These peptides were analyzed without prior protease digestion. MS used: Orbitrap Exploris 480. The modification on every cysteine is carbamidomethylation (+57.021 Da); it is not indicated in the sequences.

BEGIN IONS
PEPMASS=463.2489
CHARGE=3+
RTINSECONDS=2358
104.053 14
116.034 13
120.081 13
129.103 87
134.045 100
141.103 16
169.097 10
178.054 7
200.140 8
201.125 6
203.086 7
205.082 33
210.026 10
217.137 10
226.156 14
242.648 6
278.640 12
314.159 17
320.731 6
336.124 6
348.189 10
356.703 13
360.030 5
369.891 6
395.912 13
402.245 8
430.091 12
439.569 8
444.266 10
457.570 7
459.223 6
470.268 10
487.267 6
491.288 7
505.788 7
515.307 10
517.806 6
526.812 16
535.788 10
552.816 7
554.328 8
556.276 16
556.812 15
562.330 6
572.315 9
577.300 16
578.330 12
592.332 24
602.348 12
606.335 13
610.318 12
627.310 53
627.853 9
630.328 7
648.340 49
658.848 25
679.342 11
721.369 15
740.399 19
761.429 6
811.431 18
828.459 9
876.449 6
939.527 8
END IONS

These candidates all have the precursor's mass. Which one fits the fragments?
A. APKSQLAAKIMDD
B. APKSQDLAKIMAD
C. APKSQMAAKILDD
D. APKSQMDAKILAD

Choose B, APKSQDLAKIMAD. Tally of matched b and y ions: 6 for A, 19 for B, 6 for C and 9 for D.

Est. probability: 0.99
Fragment assignments:
134.045 → y1
627.310 → b6
648.340 → y6
205.082 → y2
658.848 → y12^2
592.332 → b11^2
740.399 → b7
811.431 → b8
314.159 → b6^2
577.300 → y5
556.276 → int. PKSQD
526.812 → b10^2
141.103 → a2
226.156 → int. PK
104.053 → M immonium
116.034 → y1-H2O
610.318 → y11^2
169.097 → b2
470.268 → b9^2
444.266 → int. AKIM
627.853 → b12^2
200.140 → int. AK
439.569 → y12^3
939.527 → b9
630.328 → y6-H2O
457.570 → precursor-NH3^3
203.086 → int. MA
517.806 → b10-H2O^2
336.124 → y3
459.223 → int. KSQD
876.449 → y8
761.429 → y7